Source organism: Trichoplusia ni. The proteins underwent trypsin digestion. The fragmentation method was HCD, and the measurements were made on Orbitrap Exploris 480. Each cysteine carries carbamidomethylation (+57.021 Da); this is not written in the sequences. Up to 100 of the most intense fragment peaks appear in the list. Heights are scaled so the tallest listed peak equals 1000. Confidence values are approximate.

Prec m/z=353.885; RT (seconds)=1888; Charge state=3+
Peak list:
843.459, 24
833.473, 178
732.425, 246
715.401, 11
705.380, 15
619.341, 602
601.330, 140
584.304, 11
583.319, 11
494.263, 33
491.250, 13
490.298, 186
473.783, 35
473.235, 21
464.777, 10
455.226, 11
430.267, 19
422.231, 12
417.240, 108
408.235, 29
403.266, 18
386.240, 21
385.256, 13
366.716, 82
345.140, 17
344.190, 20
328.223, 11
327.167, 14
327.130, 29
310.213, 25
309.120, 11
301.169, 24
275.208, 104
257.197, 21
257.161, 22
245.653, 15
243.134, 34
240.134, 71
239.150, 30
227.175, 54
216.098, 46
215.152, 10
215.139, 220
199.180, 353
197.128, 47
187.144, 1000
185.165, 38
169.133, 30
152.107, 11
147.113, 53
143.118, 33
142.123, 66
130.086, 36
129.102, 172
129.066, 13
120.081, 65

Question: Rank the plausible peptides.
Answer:
* IITIESQKK	high

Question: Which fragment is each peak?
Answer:
ion	m/z
y1-H2O	129.102
y1-NH3	130.086
y1	147.113
int. IT-CO	187.144
int. IT-H2O	197.128
a2	199.180
int. IT	215.139
int. SQ	216.098
b2	227.175
int. IE	243.134
y4^2	245.653
int. QK	257.161
y2-H2O	257.197
y2	275.208
y5-H2O^2	301.169
b3-H2O	310.213
int. ESQ-H2O	327.130
b3	328.223
int. SQK	344.190
int. ESQ	345.140
y6^2	366.716
y3-H2O	385.256
y3-NH3	386.240
y3	403.266
y7-H2O^2	408.235
y7^2	417.240
y8-H2O^2	464.777
int. ESQK	473.235
y8^2	473.783
y4	490.298
y5-H2O	601.330
y5	619.341
y6-NH3	715.401
y6	732.425
y7	833.473

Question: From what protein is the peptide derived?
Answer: [histone H3]-lysine(4) N-trimethyltransferase (LOC113503142, A0A7E5WK94), residues 1483 to 1491.